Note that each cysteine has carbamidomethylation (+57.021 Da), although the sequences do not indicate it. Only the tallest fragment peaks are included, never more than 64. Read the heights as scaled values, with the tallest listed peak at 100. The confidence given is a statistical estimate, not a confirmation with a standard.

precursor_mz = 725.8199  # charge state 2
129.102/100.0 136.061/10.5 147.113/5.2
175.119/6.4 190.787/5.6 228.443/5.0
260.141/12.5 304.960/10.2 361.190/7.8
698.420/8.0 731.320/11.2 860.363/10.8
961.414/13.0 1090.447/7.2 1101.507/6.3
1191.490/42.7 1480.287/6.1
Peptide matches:
1. MKTETESHSNMR, 99%
Modifications: none | Matched intensity: 42% | Backbone bonds with an ion: 6 of 11 | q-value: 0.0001 | Protein: Pericentriolar material 1 protein (Pcm1, Q9R0L6) | Precursor neutral mass: 1449.625 Da | Order not fixed by the main ion series: M1-K2, S7-M11
Annotated peaks:
129.102/100.0[n/a] 136.061/10.5[n/a] 147.113/5.2[n/a]
175.119/6.4[y1] 190.787/5.6[n/a] 228.443/5.0[n/a]
260.141/12.5[b2] 304.960/10.2[n/a] 361.190/7.8[b3]
698.420/8.0[n/a] 731.320/11.2[y6] 860.363/10.8[y7]
961.414/13.0[y8] 1090.447/7.2[y9] 1101.507/6.3[n/a]
1191.490/42.7[y10] 1480.287/6.1[n/a]

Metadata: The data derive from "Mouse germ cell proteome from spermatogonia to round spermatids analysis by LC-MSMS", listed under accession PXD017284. The sample was sourced from Mus musculus. Sample details: material: male germ cells; fraction: fraction 1. Digest: trypsin. The instrument was Q Exactive HF, and the fragmentation method was HCD.